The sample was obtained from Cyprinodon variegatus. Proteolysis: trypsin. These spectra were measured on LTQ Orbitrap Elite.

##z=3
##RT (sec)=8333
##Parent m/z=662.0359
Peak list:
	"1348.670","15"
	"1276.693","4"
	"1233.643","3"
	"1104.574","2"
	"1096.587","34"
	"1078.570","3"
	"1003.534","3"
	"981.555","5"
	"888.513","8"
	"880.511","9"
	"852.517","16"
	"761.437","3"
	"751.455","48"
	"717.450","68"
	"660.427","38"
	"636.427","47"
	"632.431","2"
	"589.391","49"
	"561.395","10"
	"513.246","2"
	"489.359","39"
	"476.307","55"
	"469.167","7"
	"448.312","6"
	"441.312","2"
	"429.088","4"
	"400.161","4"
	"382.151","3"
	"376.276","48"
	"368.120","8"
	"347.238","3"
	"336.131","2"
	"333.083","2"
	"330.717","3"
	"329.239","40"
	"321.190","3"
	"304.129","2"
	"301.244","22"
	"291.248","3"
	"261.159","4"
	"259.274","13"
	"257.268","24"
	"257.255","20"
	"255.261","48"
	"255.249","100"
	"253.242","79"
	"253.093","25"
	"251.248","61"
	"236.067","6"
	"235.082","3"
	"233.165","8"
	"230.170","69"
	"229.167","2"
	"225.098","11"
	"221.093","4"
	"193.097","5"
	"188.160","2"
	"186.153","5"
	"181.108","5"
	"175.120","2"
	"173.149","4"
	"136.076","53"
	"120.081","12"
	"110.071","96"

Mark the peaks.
{"110.071": "H immonium", "230.170": "cleaved tag", "717.450": "b5", "476.307": "b2", "136.076": "Y immonium", "589.391": "b3", "751.455": "y4", "376.276": "y1", "636.427": "y3", "329.239": "b1", "489.359": "y2", "660.427": "b4", "1096.587": "b8", "253.093": "internal DH", "301.244": "a1", "852.517": "a6", "1348.670": "b10", "120.081": "F immonium", "225.098": "internal DH-CO", "561.395": "a3", "880.511": "b6", "888.513": "y5", "233.165": "internal FL-CO", "368.120": "internal DHD", "469.167": "internal TDHD", "448.312": "a2", "193.097": "internal GY-CO", "981.555": "b7", "261.159": "internal FL", "400.161": "internal HDF", "221.093": "internal GY", "1233.643": "b9", "1078.570": "b8-H2O", "1003.534": "y6", "513.246": "internal HDFL", "632.431": "a4"}

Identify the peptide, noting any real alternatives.
[TMT6plex]-VFLAGYTDHDFLK[TMT6plex] [high]

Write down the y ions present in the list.
y1, y2, y3, y4, y5 and y6.

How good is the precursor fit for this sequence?
The error is -0.6 ppm, given a calculated m/z of 662.0363.